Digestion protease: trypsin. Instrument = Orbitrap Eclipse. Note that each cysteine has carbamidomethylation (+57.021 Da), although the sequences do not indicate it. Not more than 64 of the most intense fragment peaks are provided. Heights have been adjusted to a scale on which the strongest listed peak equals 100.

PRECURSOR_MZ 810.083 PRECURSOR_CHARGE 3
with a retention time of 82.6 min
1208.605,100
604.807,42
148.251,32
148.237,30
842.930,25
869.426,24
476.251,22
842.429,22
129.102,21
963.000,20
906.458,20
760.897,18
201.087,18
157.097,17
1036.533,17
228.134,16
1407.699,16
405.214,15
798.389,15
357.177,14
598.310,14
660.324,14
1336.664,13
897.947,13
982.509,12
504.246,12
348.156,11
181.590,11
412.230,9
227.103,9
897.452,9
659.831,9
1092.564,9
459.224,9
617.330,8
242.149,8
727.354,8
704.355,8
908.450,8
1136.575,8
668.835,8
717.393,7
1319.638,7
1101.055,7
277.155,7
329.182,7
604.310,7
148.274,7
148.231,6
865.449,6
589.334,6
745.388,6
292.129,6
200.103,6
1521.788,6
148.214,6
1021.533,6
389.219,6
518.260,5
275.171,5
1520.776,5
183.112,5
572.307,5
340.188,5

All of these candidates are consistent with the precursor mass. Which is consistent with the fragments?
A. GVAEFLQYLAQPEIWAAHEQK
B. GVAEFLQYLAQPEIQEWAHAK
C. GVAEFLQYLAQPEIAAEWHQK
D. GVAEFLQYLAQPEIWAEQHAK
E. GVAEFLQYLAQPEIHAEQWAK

GVAEFLQYLAQPEIAAEWHQK (C).

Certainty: 99%
Labelled peaks:
a(2) 129.102
b(2) 157.097
int AQ 200.103
int AE 201.087
int PE 227.103
b(3) 228.134
int LQ 242.149
y(2) 275.171
int YL 277.155
int QY 292.129
a(4) 329.182
int PEI 340.188
int AEF 348.156
b(4) 357.177
int FLQ 389.219
int LQY 405.214
y(3) 412.230
a(5) 476.251
b(5) 504.246
int EFLQ 518.260
a(6) 589.334
y(4) 598.310
y(10) 2+ 604.807
b(6) 617.330
y(11)-H2O 2+ 659.831
y(11)-NH3 2+ 660.324
y(11) 2+ 668.835
y(12) 2+ 704.355
a(7) 717.393
y(5) 727.354
b(7) 745.388
y(13) 2+ 760.897
y(6) 798.389
y(14) 2+ 842.429
y(14) 2+ M+1 842.930
y(7) 869.426
y(15)-H2O 2+ 897.452
y(15)-NH3 2+ 897.947
y(15) 2+ 906.458
b(8) 908.450
y(16) 2+ 963.000
y(8) 982.509
b(9) 1021.533
y(17) 2+ 1036.533
b(10) 1092.564
y(18) 2+ 1101.055
y(19) 2+ 1136.575
y(10) 1208.605
y(11)-NH3 1319.638
y(11) 1336.664
y(12) 1407.699
y(13) 1520.776
y(13) M+1 1521.788